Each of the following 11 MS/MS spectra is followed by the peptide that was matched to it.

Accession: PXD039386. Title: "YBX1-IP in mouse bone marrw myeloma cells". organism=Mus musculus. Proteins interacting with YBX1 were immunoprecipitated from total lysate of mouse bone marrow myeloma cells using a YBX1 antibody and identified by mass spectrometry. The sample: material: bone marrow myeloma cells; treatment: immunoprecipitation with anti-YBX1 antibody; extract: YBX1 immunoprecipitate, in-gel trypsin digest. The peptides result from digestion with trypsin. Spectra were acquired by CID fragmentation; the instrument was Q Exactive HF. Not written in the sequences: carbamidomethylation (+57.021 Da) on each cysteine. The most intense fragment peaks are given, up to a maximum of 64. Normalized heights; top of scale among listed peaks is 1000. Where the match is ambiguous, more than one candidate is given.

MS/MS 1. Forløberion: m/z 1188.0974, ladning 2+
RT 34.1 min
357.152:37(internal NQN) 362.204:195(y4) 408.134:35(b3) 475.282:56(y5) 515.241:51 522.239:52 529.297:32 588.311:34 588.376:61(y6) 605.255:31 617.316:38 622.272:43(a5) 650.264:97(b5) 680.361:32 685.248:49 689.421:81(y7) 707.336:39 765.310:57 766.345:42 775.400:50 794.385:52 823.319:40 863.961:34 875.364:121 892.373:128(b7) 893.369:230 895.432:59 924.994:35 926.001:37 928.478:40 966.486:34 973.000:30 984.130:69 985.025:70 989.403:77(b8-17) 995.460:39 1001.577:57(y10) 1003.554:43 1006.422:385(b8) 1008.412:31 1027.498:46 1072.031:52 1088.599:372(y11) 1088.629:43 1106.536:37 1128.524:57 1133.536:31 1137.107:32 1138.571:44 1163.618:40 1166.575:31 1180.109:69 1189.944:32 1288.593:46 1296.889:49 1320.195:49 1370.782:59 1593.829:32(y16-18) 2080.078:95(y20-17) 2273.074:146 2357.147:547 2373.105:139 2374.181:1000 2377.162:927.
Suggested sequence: DYEIENQNPLASPTNTLLGSAK
How sure: probable
Runners-up: none found

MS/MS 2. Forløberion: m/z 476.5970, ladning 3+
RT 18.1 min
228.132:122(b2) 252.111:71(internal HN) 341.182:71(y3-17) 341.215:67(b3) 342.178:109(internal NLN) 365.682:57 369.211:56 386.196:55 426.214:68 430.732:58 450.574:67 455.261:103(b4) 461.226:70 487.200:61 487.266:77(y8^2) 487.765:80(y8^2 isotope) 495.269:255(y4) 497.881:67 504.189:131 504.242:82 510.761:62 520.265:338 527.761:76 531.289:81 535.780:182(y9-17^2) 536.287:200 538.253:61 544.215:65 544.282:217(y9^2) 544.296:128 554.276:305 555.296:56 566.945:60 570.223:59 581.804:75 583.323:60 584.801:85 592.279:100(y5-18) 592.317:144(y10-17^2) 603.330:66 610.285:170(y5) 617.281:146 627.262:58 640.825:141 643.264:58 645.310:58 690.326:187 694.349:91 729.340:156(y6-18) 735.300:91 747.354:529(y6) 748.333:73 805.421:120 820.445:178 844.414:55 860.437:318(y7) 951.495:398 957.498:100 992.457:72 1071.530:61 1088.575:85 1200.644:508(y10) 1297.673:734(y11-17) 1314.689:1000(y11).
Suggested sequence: INLNLIHDHNPK
How sure: secure
Runners-up: none found

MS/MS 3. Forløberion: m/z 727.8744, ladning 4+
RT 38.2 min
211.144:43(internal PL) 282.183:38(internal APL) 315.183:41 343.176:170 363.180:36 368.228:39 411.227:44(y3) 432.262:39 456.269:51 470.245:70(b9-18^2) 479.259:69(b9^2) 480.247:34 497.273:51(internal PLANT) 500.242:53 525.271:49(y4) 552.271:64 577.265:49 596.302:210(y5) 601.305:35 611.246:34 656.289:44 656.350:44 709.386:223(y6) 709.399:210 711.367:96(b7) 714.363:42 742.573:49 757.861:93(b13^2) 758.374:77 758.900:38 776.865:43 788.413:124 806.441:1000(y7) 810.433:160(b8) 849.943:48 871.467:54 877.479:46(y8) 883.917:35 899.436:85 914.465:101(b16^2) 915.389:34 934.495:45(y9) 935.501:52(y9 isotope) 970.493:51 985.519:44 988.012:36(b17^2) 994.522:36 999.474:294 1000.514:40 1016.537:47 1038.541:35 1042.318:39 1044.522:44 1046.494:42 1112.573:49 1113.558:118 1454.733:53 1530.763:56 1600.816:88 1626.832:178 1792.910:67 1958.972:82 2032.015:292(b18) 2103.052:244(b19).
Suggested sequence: GEGKPLEVFQYEHILSFGAPLANTYK
How sure: probable
Runners-up: none found

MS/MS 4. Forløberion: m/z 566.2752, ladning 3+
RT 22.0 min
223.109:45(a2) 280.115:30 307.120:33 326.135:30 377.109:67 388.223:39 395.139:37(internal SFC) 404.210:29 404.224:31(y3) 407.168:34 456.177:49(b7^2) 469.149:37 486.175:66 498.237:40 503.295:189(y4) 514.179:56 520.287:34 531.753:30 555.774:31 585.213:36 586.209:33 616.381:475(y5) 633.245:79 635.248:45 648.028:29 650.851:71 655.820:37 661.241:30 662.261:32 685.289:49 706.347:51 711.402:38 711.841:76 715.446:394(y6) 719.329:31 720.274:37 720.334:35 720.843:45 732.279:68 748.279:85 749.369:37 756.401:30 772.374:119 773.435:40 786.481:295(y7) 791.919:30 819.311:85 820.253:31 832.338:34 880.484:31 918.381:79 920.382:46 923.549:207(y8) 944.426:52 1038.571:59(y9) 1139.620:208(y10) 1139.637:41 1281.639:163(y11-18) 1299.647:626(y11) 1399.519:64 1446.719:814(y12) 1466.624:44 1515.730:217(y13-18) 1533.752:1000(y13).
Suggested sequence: YSFCTDHAVLVQTR
How sure: secure
Runners-up: none found

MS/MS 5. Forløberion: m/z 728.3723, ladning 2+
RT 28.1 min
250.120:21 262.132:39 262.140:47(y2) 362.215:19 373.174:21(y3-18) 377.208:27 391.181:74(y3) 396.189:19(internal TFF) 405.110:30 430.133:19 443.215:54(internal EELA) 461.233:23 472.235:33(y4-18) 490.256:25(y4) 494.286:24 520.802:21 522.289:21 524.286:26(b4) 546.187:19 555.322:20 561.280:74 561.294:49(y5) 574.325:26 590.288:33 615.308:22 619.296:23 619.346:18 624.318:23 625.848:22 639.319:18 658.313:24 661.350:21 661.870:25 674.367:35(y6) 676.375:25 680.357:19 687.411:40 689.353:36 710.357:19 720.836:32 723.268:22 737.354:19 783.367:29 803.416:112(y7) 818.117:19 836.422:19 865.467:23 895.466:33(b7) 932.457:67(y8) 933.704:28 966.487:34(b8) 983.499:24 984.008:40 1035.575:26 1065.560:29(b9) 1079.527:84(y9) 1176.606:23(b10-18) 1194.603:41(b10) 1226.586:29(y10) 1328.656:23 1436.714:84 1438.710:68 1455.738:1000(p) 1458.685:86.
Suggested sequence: KTFFEELAVEDK
How sure: secure
Runners-up: none found

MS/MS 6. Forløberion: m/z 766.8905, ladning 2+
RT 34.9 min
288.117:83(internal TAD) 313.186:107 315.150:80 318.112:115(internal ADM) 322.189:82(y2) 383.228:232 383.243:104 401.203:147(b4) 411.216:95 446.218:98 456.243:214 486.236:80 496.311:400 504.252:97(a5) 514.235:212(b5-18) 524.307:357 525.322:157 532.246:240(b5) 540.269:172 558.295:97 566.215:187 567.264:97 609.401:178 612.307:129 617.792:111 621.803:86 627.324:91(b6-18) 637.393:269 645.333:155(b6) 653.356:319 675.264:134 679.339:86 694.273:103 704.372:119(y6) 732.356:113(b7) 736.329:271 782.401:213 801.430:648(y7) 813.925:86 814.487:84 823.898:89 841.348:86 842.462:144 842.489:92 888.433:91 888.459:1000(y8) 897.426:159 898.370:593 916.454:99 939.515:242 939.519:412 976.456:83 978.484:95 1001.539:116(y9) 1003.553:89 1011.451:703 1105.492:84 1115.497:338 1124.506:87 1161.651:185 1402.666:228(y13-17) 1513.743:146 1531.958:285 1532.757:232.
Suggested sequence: LTADMISPPLGDFR
How sure: probable
Runners-up: none found

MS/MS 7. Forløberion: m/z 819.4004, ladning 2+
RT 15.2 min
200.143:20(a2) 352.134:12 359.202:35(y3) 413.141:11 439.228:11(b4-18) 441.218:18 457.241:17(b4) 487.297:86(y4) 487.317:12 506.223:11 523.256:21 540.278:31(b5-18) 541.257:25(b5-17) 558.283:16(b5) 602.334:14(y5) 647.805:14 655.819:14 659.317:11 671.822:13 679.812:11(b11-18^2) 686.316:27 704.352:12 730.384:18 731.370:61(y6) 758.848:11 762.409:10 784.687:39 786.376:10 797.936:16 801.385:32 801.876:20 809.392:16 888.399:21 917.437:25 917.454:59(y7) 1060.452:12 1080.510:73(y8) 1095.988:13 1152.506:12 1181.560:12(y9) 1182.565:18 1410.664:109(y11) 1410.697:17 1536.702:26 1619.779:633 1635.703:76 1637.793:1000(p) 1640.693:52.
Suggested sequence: QVTQTYWEDKPSR
How sure: secure
Runners-up: none found

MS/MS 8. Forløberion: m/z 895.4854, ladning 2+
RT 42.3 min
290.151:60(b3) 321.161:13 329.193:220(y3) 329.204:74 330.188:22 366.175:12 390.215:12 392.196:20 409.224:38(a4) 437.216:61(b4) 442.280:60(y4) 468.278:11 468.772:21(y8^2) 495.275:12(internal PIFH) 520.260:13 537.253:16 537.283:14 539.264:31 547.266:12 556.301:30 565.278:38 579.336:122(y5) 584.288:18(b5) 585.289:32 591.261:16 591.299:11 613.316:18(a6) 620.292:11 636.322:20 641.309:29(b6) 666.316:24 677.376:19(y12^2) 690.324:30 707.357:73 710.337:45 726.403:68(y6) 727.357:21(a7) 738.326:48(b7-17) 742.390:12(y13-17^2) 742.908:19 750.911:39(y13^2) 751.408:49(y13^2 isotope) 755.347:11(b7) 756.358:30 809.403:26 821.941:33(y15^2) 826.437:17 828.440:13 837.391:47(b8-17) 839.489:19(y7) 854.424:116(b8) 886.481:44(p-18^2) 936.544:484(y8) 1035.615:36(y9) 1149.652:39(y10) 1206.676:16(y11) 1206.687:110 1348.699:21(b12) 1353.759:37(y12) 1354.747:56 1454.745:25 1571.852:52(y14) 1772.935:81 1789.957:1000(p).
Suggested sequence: FAAFFGNVPIFHIPGR
How sure: secure
Runners-up: none found

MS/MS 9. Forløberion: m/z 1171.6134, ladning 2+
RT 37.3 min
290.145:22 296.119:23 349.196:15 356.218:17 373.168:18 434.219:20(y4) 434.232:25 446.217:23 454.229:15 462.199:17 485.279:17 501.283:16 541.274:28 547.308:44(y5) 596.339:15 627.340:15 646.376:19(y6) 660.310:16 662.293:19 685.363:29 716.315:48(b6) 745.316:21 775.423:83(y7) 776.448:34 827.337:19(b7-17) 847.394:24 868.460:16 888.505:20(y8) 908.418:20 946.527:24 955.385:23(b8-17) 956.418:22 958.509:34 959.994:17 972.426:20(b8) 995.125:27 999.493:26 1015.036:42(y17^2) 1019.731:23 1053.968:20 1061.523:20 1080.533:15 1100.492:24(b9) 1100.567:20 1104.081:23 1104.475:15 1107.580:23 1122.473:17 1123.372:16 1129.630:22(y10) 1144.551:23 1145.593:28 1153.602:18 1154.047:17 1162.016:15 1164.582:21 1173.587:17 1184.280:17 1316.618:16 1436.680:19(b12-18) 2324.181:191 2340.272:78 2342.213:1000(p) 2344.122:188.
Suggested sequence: ALENQCQQQIQLIEVLSAEK
How sure: probable
Runners-up: none found

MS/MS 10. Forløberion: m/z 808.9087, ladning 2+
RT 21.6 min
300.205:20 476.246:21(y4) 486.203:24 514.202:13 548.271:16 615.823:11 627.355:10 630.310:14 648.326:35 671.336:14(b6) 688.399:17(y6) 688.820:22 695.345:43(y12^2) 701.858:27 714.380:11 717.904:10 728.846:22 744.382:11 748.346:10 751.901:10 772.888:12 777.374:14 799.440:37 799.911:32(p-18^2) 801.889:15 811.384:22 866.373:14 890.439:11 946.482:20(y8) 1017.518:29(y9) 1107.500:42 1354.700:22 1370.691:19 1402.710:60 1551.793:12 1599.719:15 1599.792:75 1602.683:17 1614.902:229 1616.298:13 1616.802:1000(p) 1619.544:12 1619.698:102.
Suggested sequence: NIEDKAEEVINNTK
How sure: probable
Runners-up: none found

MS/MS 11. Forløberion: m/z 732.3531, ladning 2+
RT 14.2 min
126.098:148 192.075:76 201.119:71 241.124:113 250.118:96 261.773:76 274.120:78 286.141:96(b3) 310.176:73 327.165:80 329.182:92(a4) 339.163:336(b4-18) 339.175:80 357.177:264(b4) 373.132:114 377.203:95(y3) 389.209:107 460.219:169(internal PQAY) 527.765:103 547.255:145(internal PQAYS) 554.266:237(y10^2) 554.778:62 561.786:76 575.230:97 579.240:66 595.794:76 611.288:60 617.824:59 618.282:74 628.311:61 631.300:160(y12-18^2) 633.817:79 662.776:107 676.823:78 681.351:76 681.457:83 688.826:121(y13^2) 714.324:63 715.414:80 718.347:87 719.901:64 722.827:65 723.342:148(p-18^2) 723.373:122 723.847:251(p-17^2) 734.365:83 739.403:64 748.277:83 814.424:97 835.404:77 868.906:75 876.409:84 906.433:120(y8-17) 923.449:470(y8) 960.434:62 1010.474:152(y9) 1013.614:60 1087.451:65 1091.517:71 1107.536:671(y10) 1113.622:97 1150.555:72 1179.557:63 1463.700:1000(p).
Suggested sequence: SPTAPSPQAYSETK
How sure: probable
Runners-up: none found